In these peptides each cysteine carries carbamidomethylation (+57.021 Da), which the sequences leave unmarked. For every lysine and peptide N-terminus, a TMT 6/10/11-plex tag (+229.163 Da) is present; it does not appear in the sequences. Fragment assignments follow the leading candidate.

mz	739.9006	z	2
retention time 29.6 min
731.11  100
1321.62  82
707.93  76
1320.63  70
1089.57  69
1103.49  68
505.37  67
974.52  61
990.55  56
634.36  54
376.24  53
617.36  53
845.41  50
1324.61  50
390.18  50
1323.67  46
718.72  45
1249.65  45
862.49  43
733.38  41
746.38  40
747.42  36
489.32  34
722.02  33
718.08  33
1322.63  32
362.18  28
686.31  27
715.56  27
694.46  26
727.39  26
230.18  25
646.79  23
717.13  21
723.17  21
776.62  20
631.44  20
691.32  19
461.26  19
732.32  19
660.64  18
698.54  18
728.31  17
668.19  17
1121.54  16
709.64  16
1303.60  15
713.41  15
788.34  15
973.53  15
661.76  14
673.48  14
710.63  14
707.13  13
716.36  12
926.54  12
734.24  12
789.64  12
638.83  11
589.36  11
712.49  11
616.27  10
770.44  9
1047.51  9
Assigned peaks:
376.24 → y1 +K
505.37 → y2 +E
634.36 → y3 +E
733.38 → y4 +V
862.49 → y5 +E
990.55 → y6 +Q
1089.57 → y7 +V
390.18 → b1 +C
489.32 → b2 +V
617.36 → b3 +Q
746.38 → b4 +E
845.41 → b5 +V
974.52 → b6 +E
1103.49 → b7 +E
616.27 → y3-18
973.53 → y6-17
362.18 → a1
461.26 → a2
589.36 → a3
731.11 → parent-18^2+
734.24 → y4 13C
Possible peptides: {"CVQEVEEK": 0.99}
PTMs: only the fixed ones
Bond coverage: 7 of 7
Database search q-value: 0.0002
Protein's organism: Homo sapiens
Neutral mass: 1477.787 Da
Residues whose order the peaks leave open: none

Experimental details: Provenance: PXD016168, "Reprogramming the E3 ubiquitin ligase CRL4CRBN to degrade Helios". The analysed material came from Homo sapiens. Sample details: run type: fraction series; strain: Jurkat; material: cells; health: T-cell acute lymphoblastic leukemia cell line; time: 4 hours; tmt channels: vehicle (DMSO) x3, ALV1 1 µM, ALV2 1 µM; fraction: 4. Proteolysis: trypsin. The mass spectrometer used was Orbitrap Fusion Lumos, with CID as the fragmentation method. Fragment m/z values are accurate only to about 0.5.